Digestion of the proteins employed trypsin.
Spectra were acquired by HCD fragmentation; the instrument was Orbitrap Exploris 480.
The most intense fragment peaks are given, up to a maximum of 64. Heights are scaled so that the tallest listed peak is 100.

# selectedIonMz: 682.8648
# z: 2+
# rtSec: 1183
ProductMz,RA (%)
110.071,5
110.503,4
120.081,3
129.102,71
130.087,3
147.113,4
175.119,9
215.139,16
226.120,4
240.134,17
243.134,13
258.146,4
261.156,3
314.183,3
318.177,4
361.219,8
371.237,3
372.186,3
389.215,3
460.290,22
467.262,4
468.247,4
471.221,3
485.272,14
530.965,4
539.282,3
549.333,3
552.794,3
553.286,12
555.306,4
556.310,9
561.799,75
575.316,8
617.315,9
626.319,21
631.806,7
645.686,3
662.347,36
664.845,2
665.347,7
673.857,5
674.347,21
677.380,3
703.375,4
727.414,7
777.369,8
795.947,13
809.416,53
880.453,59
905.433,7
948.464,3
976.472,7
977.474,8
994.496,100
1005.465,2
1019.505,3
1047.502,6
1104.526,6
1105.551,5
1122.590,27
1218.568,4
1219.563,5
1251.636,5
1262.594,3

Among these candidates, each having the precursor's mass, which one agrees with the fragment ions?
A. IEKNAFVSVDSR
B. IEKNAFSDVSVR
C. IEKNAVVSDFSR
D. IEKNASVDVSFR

IEKNAFSDVSVR (B).

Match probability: 99%
What each peak is:
- imm. F, 120.081
- y1+, 175.119
- a2+, 215.139
- EK-H2O internal, 240.134
- b2+, 243.134
- EK internal, 258.146
- KNA internal, 314.183
- y3+, 361.219
- EKN internal, 372.186
- y4+, 460.290
- b4-H2O+, 467.262
- b4-NH3+, 468.247
- b4+, 485.272
- b5-NH3+, 539.282
- y10-H2O++, 552.794
- y10-NH3++, 553.286
- b5+, 556.310
- y10++, 561.799
- y5+, 575.316
- y11-H2O++, 617.315
- y11++, 626.319
- y6+, 662.347
- prec-H2O++, 673.857
- prec-NH3++, 674.347
- b6+, 703.375
- y7+, 809.416
- y8+, 880.453
- b8+, 905.433
- y9-NH3+, 977.474
- y9+, 994.496
- y10+, 1122.590
- y11+, 1251.636